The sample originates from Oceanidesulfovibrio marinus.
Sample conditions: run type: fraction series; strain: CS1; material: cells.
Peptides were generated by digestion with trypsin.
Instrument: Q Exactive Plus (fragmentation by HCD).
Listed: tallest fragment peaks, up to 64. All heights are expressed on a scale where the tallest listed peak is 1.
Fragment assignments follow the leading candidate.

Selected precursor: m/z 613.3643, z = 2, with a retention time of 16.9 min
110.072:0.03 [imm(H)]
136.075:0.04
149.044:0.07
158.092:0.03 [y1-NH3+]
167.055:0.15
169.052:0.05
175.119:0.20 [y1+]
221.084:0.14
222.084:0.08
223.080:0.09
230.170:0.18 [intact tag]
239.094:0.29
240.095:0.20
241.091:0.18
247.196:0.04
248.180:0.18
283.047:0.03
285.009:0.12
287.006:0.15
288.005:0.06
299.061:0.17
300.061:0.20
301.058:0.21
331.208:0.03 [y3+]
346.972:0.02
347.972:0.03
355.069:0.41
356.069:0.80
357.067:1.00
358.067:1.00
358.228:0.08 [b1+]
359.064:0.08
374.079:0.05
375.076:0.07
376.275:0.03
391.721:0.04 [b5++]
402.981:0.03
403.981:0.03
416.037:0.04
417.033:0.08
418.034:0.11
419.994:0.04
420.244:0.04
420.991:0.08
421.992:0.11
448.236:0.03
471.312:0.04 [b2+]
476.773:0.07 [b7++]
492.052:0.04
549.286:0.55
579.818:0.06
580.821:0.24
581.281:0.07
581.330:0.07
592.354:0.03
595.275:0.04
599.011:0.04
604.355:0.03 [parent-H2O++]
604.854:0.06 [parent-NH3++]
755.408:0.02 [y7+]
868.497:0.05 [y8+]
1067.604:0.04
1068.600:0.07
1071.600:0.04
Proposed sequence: (+229.16)-QLSHSLGVR
Probability: 90%
Next best: none found
Modified residues: a TMT 6/10/11-plex tag on the N-terminus
Formula: C50[13C]4H93N16[15N]O15
Mass error: -0.1 ppm
Matched intensity: 10%
Observed mass: 1224.714 Da
Residues whose order the peaks leave open: S3-S5